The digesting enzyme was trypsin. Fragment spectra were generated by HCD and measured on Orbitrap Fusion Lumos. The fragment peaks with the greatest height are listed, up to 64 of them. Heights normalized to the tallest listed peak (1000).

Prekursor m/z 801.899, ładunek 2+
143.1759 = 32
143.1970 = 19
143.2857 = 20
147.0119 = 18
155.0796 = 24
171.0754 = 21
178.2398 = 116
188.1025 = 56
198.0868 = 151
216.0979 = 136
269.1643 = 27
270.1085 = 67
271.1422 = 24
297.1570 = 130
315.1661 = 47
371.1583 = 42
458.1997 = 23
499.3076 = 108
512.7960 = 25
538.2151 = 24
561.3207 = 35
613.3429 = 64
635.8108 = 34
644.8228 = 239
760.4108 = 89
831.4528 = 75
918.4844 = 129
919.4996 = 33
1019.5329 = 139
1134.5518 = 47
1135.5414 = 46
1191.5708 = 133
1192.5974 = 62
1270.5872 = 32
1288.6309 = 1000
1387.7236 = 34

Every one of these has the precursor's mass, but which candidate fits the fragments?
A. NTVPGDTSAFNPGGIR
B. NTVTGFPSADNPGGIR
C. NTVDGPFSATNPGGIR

Candidate A: NTVPGDTSAFNPGGIR. How many b and y ions match? 13 for A, 7 for B and 8 for C.

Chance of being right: 99%
Marked peaks:
  499.3076 y5
  613.3429 y6
  760.4108 y7
  831.4528 y8
  918.4844 y9
  1019.5329 y10
  1134.5518 y11
  1191.5708 y12
  1288.6309 y13
  644.8228 y13++
  1387.7236 y14
  216.0979 b2
  315.1661 b3
  635.8108 y13-H2O++
  198.0868 b2-H2O
  297.1570 b3-H2O
  188.1025 a2
  270.1085 int(PGD)
  371.1583 int(PGDT)